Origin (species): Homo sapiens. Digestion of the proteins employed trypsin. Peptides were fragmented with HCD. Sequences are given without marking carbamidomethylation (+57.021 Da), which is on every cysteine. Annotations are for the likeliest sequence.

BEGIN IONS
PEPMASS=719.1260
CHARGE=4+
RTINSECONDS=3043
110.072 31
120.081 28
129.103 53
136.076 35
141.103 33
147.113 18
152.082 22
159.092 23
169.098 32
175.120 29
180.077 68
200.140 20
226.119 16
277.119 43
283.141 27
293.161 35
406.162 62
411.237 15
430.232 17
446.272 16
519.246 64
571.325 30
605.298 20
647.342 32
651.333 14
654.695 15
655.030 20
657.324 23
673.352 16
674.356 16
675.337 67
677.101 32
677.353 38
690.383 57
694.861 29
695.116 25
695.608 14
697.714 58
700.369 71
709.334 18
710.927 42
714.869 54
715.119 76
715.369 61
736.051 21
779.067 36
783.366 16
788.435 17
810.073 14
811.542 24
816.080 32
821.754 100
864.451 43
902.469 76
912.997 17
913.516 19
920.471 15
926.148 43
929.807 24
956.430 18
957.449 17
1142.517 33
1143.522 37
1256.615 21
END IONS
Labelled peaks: 175.120 y1, 446.272 y4, 788.435 y13^2, 654.695 y16^3, 697.714 y17^3, 736.051 y18^3, 779.067 y19^3, 821.754 y20^3, 864.451 y21^3, 902.469 y22^3, 677.101 y22^4, 926.148 y23^3, 694.861 y23^4, 169.098 b2, 283.141 b3, 411.237 b4, 783.366 b7, 1142.517 b10, 810.073 b20^3, 1256.615 b21-NH3^2, 141.103 a2, 714.869 parent-NH3^4, 136.076 immonium Y, 655.030 y16^3+i, 677.353 y22^4+i, 695.116 y23^4+i, 715.119 parent-NH3^4+i, 715.369 parent-NH3^4+2i, 1143.522 b10+i
Top candidate: PANKQEDEVMRAYLQQLRQETGLR, probability 99%
Modified residues: none | Mass error: +4.7 ppm | Explained intensity: 49% | Bond coverage: 12 of 23 | Protein match: Actin-related protein 2/3 complex subunit 3 (ARPC3, O15145) | Neutral mass: 2872.475 Da